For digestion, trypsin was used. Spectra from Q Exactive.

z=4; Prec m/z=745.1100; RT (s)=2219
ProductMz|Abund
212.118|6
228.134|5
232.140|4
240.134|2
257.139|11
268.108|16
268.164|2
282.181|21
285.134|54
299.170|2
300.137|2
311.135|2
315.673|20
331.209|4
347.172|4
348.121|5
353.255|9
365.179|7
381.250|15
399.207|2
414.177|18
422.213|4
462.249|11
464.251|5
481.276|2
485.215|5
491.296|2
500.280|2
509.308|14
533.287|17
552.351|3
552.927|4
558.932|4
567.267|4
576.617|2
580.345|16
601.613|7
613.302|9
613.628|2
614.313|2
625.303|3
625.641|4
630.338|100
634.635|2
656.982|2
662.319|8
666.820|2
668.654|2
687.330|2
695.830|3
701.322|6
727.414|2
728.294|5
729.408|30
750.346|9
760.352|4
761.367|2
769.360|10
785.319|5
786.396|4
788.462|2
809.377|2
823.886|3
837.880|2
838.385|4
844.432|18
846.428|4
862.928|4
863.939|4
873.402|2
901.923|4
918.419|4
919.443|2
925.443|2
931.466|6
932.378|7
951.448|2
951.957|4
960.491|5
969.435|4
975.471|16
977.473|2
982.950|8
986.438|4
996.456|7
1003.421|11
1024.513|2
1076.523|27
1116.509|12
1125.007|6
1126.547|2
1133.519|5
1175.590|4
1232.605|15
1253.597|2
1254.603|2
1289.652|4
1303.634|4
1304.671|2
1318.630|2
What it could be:
1) FHEAQDGFAIHGINHAGVTMDVPAMVGR, confident
Mods: none
Chemical formula: C130H197N39O38S2
Calculated mass: 2976.4123 Da
Precursor error: -0.5 ppm
Intensity explained: 65%
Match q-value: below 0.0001
Observed mass: 2976.411 Da
Order taken from the database: F1-H2, Q5-D6, G12-N14, G27-R28
What each peak is: y2 at 232.14, y3 at 331.21, y4 at 462.25, y5 at 533.29, y6 at 630.34, y6^2 at 315.67, y7 at 729.41, y8 at 844.43, y9 at 975.47, y10 at 1076.52, y11 at 1175.59, y12 at 1232.61, y13 at 1303.63, y17^2 at 862.93, y18^2 at 931.47, b2 at 285.13, b3 at 414.18, b4 at 485.22, b6 at 728.29, b7 at 785.32, b8 at 932.38, b9 at 1003.42, b10 at 1116.51, b14^2 at 769.36, b15^2 at 837.88, b15^3 at 558.93, b16^2 at 873.40, b17^2 at 901.92, b17^3 at 601.61, b18^2 at 951.45, b18^3 at 634.64, b21^2 at 1125.01, b21^3 at 750.35, y6-NH3 at 613.30, b14-H2O^2 at 760.35, a2 at 257.14, IN internal at 228.13, VPA internal at 268.16, PAM internal at 300.14, TMD internal at 348.12, VPAM internal at 399.21, HGIN internal at 422.21